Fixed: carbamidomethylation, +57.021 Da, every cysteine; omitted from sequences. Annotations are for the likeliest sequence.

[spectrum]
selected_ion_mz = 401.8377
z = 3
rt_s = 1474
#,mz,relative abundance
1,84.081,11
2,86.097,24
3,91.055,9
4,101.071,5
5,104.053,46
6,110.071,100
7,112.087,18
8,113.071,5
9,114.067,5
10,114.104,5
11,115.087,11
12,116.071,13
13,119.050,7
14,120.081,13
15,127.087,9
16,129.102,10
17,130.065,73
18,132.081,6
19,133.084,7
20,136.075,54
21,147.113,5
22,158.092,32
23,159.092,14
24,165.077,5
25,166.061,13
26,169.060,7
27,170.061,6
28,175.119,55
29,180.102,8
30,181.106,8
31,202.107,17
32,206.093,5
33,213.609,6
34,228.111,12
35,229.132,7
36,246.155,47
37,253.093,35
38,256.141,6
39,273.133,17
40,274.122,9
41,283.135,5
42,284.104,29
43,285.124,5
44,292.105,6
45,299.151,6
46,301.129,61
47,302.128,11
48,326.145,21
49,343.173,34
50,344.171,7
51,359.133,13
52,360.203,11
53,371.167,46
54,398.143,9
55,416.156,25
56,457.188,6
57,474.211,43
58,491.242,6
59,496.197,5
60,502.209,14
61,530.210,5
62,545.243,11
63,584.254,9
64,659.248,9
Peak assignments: -
Proposed sequence: unidentified
Neutral mass: 1202.491 Da

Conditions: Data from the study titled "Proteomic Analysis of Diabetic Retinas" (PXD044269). The sample under study is from Mus musculus. Experimental condition: strain: C57BL/6J; material: retina; extract: global proteome (no glycan enrichment). Protein cleavage by trypsin. Acquired on LTQ Orbitrap Velos with HCD.